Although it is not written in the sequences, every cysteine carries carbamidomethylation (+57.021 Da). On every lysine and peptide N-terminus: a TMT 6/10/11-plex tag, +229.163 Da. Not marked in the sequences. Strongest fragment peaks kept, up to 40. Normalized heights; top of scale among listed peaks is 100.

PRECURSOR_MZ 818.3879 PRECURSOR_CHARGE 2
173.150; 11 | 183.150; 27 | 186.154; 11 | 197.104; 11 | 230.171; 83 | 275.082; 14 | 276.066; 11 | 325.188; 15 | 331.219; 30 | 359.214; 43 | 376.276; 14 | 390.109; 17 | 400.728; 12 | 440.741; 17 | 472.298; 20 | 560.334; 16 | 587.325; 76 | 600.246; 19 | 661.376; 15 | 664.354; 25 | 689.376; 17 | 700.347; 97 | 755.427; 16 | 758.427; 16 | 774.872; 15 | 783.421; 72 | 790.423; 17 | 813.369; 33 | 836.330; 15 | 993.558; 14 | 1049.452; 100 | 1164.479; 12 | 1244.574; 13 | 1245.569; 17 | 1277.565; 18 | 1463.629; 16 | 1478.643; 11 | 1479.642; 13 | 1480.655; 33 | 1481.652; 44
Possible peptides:
  EIDGRPINCDMS	fair, 80%
Precursor neutral mass: 1634.761 Da
Assigned peaks:
173.150; 11 = ? | 183.150; 27 = ? | 186.154; 11 = ? | 197.104; 11 = ? | 230.171; 83 = whole tag | 275.082; 14 = int(NC) | 276.066; 11 = int(CD) | 325.188; 15 = int(PIN) | 331.219; 30 = a1 | 359.214; 43 = b1 | 376.276; 14 = ? | 390.109; 17 = int(NCD) | 400.728; 12 = ? | 440.741; 17 = b6-17(2+) | 472.298; 20 = b2 | 560.334; 16 = ? | 587.325; 76 = b3 | 600.246; 19 = int(PINCD) | 661.376; 15 = ? | 664.354; 25 = ? | 689.376; 17 = ? | 700.347; 97 = b10(2+) | 755.427; 16 = ? | 758.427; 16 = ? | 774.872; 15 = ? | 783.421; 72 = b5-17 | 790.423; 17 = ? | 813.369; 33 = ? | 836.330; 15 = y7 | 993.558; 14 = b7-17 | 1049.452; 100 = y9 | 1164.479; 12 = y10 | 1244.574; 13 = ? | 1245.569; 17 = ? | 1277.565; 18 = y11 | 1463.629; 16 = ? | 1478.643; 11 = ? | 1479.642; 13 = ? | 1480.655; 33 = ? | 1481.652; 44 = ?

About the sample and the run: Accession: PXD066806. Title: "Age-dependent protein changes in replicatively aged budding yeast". Species sampled: Saccharomyces cerevisiae. Conditions of this sample: strain: BY4743 (diploid); material: isolated nuclei. Digestion protease: trypsin. Source instrument: Q Exactive.